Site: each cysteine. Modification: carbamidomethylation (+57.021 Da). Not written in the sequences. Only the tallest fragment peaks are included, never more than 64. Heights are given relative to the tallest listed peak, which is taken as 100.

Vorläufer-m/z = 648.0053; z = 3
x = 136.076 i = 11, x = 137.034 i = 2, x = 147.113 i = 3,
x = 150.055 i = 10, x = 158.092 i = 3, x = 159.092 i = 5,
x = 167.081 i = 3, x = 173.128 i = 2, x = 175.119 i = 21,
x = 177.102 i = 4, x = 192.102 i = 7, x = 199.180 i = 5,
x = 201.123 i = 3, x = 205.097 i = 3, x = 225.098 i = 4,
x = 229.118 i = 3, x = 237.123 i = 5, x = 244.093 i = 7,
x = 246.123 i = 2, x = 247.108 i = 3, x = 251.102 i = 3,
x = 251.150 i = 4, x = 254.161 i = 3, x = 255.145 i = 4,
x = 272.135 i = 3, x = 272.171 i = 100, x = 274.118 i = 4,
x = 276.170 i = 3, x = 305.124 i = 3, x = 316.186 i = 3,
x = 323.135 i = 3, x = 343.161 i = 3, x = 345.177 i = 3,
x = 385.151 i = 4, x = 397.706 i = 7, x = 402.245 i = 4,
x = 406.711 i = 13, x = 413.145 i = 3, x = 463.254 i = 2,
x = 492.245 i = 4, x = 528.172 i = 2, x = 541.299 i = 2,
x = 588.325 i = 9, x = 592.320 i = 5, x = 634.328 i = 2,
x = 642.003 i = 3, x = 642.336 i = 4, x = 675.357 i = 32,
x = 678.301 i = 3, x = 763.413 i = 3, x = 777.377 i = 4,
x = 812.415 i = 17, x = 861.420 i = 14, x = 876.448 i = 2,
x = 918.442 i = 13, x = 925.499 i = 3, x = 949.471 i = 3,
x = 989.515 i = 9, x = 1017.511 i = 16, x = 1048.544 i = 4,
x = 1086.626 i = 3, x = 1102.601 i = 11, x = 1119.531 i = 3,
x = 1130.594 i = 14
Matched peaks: nothing assigned
Hits: no peptide assigned

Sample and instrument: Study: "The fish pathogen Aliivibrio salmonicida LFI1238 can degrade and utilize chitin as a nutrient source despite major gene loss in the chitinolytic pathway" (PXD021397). Sample species: Aliivibrio salmonicida LFI1238. The protein sample was treated with trypsin for digestion. These are HCD spectra acquired on Q Exactive.